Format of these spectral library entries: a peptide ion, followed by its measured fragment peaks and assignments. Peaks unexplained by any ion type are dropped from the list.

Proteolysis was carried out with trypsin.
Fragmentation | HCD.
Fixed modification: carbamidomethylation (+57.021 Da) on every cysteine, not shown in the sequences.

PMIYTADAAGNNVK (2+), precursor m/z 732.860
<peaks>
1236.622  10 <y12>
1123.532  37 <y11>
960.461  30 <y10>
859.420  8 <y9>
673.362  17 <y7>
602.331  9 <y6>
531.290  18 <y5>
342.183  26 <b3>
229.100  100 <b2>
201.105  53 <a2>
</peaks>
Conf.: 99%

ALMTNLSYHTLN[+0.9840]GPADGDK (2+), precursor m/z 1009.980
<peaks>
1031.497  11 <b9>
988.450  12 <y10>
887.410  11 <y9>
852.398  10 <y16++>
774.325  46 <y8>
659.298  100 <y7>
602.279  25 <y6>
319.161  52 <y3>
185.128  8 <b2>
157.133  6 <a2>
147.112  5 <y1>
</peaks>
Conf.: 99%

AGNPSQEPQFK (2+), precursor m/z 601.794
<peaks>
960.478  65 <y8>
863.427  74 <y7>
776.394  20 <y6>
759.363  14 <y6-NH3>
758.380  9 <y6-H2O>
592.784  10 <p-H2O++>
519.294  100 <y4>
480.743  72 <y8++>
294.180  17 <y2>
243.109  14 <b3>
226.117  14 <internal-PQ>
185.092  7 <internal-PS>
157.096  11 <internal-PS-CO>
147.112  20 <y1>
</peaks>
Conf.: 99%

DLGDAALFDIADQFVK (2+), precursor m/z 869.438
<peaks>
1510.760  11 <y14 13C>
1509.755  7 <y14>
1452.739  3 <y13>
1337.711  17 <y12>
1266.673  39 <y11>
1195.636  67 <y10>
1082.550  100 <y9>
935.484  55 <y8>
820.457  34 <y7>
803.398  9 <b8>
785.379  5 <b8-H2O>
707.372  44 <y6>
656.326  16 <b7>
638.320  7 <b7-H2O>
636.334  26 <y5>
543.240  52 <b6>
525.230  19 <b6-H2O>
521.308  37 <y4>
515.244  11 <a6>
504.281  16 <y4-NH3>
503.298  8 <y4-H2O>
472.205  30 <b5>
462.199  6 <internal-ADQF>
454.192  13 <b5-H2O>
447.224  7 <internal-ALFD>
444.210  8 <a5>
428.217  18 <internal-IADQ>
401.167  30 <b4>
393.249  18 <y3>
391.161  7 <internal-DQF>
383.154  5 <b4-H2O>
376.185  12 <internal-LFD>
371.192  10 <internal-DAAL>
357.175  9 <internal-LGDA>
315.129  28 <internal-ADQ>
300.155  10 <internal-DIA>
286.139  31 <b3>
276.133  3 <internal-QF>
263.103  2 <internal-FD>
258.107  16 <internal-DAA>
256.165  3 <internal-AAL>
246.181  10 <y2>
244.092  27 <internal-DQ>
229.118  48 <b2>
201.123  88 <a2>
187.070  9 <internal-DA>
185.128  6 <internal-AL>
173.056  3 <internal-GD>
159.076  3 <internal-DA-CO>
147.113  14 <y1>
</peaks>
Conf.: 99%